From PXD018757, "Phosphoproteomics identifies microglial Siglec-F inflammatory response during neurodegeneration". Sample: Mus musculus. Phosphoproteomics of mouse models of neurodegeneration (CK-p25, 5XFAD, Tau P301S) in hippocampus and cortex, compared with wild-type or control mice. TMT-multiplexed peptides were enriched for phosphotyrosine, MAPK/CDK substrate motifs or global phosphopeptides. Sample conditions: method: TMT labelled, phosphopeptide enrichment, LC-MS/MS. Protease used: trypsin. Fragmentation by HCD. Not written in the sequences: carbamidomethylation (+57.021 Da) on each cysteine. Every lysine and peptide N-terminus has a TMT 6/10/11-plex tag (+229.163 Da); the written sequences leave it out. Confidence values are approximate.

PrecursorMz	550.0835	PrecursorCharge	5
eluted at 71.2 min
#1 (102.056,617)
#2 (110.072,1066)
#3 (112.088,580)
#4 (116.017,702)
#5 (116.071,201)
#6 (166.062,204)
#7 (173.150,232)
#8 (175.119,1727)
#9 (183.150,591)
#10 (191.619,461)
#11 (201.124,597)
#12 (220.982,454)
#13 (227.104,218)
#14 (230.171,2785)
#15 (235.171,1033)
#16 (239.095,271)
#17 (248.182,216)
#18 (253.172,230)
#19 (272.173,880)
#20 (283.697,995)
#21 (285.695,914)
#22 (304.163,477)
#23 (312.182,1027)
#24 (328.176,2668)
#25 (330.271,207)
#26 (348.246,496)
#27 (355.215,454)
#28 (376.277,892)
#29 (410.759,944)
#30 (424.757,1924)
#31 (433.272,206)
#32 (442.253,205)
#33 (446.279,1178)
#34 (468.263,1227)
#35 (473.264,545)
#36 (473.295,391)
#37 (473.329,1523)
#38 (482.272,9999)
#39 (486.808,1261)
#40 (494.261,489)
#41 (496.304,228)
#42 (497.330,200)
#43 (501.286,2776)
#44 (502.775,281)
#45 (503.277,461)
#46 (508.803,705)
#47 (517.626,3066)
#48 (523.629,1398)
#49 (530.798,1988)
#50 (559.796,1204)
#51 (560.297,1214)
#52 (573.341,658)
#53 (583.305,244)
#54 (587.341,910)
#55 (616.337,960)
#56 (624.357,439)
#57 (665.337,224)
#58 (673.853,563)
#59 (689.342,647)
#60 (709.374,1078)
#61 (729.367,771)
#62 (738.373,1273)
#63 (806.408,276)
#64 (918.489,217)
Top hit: TCKDPIEDINS[+79.9663]PEHIQRR
Certainty: 99%
Also possible: -
Modifications: phosphorylation on S11
Molecular formula: C107[13C]8H191N32[15N]2O39PS
Precursor mass error: +4.9 ppm
Explained intensity: 50%
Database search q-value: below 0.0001
Measured neutral mass: 2745.381 Da
Marked peaks:
#1 (102.056,617) [imm E]
#2 (110.072,1066) [imm H]
#3 (112.088,580) [imm R-NH3]
#4 (116.017,702) [n/a]
#5 (116.071,201) [n/a]
#6 (166.062,204) [n/a]
#7 (173.150,232) [n/a]
#8 (175.119,1727) [y1]
#9 (183.150,591) [n/a]
#10 (191.619,461) [n/a]
#11 (201.124,597) [n/a]
#12 (220.982,454) [n/a]
#13 (227.104,218) [internal-PE]
#14 (230.171,2785) [tag ion]
#15 (235.171,1033) [n/a]
#16 (239.095,271) [n/a]
#17 (248.182,216) [n/a]
#18 (253.172,230) [n/a]
#19 (272.173,880) [n/a]
#20 (283.697,995) [n/a]
#21 (285.695,914) [n/a]
#22 (304.163,477) [n/a]
#23 (312.182,1027) [n/a]
#24 (328.176,2668) [n/a]
#25 (330.271,207) [n/a]
#26 (348.246,496) [n/a]
#27 (355.215,454) [y5^2]
#28 (376.277,892) [n/a]
#29 (410.759,944) [n/a]
#30 (424.757,1924) [b3^2]
#31 (433.272,206) [n/a]
#32 (442.253,205) [y3-NH3]
#33 (446.279,1178) [n/a]
#34 (468.263,1227) [y7^2]
#35 (473.264,545) [b4-H2O^2]
#36 (473.295,391) [internal-KD]
#37 (473.329,1523) [n/a]
#38 (482.272,9999) [b4^2]
#39 (486.808,1261) [n/a]
#40 (494.261,489) [n/a]
#41 (496.304,228) [n/a]
#42 (497.330,200) [n/a]
#43 (501.286,2776) [n/a]
#44 (502.775,281) [y8-H3PO4^2]
#45 (503.277,461) [n/a]
#46 (508.803,705) [n/a]
#47 (517.626,3066) [n/a]
#48 (523.629,1398) [n/a]
#49 (530.798,1988) [b5^2]
#50 (559.796,1204) [y9-H3PO4^2]
#51 (560.297,1214) [y9-H3PO4^2 13C]
#52 (573.341,658) [n/a]
#53 (583.305,244) [n/a]
#54 (587.341,910) [b6^2]
#55 (616.337,960) [y10-H3PO4^2]
#56 (624.357,439) [n/a]
#57 (665.337,224) [n/a]
#58 (673.853,563) [y11-H3PO4^2]
#59 (689.342,647) [n/a]
#60 (709.374,1078) [b8^2]
#61 (729.367,771) [n/a]
#62 (738.373,1273) [y12-H3PO4^2]
#63 (806.408,276) [n/a]
#64 (918.489,217) [y7-NH3]